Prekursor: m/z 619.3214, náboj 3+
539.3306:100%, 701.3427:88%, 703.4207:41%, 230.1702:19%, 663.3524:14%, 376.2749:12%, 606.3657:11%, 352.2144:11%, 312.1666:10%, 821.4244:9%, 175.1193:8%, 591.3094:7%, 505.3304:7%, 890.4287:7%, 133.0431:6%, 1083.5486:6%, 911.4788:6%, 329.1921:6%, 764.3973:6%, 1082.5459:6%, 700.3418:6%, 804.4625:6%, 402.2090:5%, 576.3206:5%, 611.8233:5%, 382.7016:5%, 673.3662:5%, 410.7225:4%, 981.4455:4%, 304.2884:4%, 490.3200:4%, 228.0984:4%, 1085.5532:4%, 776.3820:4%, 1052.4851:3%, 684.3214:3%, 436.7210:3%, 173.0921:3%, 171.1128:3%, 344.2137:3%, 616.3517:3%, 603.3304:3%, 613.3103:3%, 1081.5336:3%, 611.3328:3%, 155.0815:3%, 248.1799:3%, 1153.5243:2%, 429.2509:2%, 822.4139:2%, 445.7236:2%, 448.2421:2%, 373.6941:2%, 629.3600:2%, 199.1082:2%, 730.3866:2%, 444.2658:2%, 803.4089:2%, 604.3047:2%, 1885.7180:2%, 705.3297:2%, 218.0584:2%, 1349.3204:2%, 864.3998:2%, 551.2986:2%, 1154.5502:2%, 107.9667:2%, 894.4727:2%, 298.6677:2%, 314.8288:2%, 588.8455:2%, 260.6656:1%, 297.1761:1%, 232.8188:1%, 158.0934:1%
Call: (+229.16)-SSTSATGC(+57.02)ATPTEK(+229.16)
ID confidence: firm
Molecular formula: C70[13C]8H132N18[15N]2O29S | Theoretical neutral mass: 1854.9399 Da | Precursor mass error: +1.3 ppm | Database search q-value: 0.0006 | Stretches of unproven order: S1-A5, T12-E13
Peak labels: C(cam) immonium = 133.0431 | intact tag = 230.1702 | y4(2+) = 352.2144 | y1 = 376.2749 | y6-H2O(2+) = 429.2509 | y3 = 606.3657 | prec-H2O(3+) = 613.3103 | b5 = 663.3524 | y4 = 703.4207 | b6 = 764.3973 | b7-H2O = 803.4089 | y5 = 804.4625 | b7 = 821.4244 | b8 = 981.4455 | b9 = 1052.4851 | b10 = 1153.5243

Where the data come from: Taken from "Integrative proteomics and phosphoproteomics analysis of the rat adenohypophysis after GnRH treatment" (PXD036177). The sample is from Rattus norvegicus. Sample conditions: material: adenohypophysis; multiplexed conditions: negative control and GnRH (gonadorelin) treated. Cleavage enzyme: trypsin. Mass spectrometer Q Exactive HF, fragmentation HCD.